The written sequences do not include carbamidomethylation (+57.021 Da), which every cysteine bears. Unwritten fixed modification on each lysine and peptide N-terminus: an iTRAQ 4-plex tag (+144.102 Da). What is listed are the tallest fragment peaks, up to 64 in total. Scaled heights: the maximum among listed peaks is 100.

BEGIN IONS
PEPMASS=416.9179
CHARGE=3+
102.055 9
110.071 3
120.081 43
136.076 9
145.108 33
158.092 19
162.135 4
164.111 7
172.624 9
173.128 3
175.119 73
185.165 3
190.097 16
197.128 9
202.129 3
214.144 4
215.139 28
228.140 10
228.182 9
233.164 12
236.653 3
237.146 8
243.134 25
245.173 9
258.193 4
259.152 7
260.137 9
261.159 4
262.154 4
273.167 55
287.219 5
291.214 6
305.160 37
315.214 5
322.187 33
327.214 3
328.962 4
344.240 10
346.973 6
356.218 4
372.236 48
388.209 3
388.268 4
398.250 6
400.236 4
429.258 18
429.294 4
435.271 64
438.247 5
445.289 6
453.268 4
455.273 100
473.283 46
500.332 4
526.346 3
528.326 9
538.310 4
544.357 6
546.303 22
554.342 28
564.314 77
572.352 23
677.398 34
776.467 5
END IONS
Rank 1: QVTVLELFR, secure, 99%
Elemental formula: C55[13C]3H97N14[15N]O15
Theoretical neutral mass: 1247.7360 Da
Mass error: -3.3 ppm
Cleavages seen: 8 of 8
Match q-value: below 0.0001
Taxon: Mus musculus
Peak assignments: b3-H2O at 455.273 | y4 at 564.314 | y1 at 175.119 | y3 at 435.271 | b1 at 273.167 | b2 at 372.236 | b3 at 473.283 | F immonium at 120.081 | y2-NH3 at 305.160 | y5 at 677.398 | cleaved tag at 145.108 | y2 at 322.187 | int. LE-CO at 215.139 | b4-H2O at 554.342 | int. LE at 243.134 | b4 at 572.352 | y4-H2O at 546.303 | y1-NH3 at 158.092 | int. LF-CO at 233.164 | a2 at 344.240 | a1 at 245.173 | E immonium at 102.055 | a4 at 544.357 | a3 at 445.289 | y6 at 776.467 | int. LF at 261.159 | int. LEL at 356.218

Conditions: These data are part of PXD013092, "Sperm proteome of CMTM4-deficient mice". Sample origin: Mus musculus. The sample: material: sperm; itraq mix: Cmtm4 knockout and wild type. Proteolysis: trypsin. Instrument used: Q Exactive.